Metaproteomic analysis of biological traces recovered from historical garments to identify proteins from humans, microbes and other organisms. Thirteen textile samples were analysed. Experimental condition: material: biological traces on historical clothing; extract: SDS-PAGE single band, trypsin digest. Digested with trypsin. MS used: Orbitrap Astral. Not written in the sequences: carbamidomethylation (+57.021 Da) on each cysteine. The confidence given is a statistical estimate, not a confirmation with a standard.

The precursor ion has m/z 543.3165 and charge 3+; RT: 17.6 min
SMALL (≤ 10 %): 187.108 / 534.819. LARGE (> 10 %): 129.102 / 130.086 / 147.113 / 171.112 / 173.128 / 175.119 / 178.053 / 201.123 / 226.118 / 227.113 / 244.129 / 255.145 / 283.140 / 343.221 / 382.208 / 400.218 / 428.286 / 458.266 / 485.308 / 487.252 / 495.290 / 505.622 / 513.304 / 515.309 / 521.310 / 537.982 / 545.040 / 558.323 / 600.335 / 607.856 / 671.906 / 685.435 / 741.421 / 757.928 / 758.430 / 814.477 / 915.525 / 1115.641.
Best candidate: IGDKVSITETRPLAK
Estimated probability: 99%
Theoretical neutral mass: 1626.9305 Da; Intensity explained: 75%; Backbone bonds with an ion: 10 of 14; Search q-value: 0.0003
Peak assignments: 147.113 = y1 +K, 428.286 = y4 +PLA, 685.435 = y6 +TR, 343.221 = y6++, 915.525 = y8 +TE, 458.266 = y8++, 1115.641 = y10 +SI, 558.323 = y10++, 607.856 = y11++ +V, 671.906 = y12++ +K, 757.928 = y14++ +GD, 505.622 = y14+++, 171.112 = b2 +IG, 513.304 = b5 +DKV, 600.335 = b6 +S, 741.421 = b14++, 129.102 = y1-H2O, 130.086 = y1-NH3, 201.123 = y2-NH3, 495.290 = b5-H2O, 485.308 = a5, 814.477 = precursor++, 187.108 = internal VS, 244.129 = internal DK, 400.218 = internal GDKV, 758.430 = y14++ isotope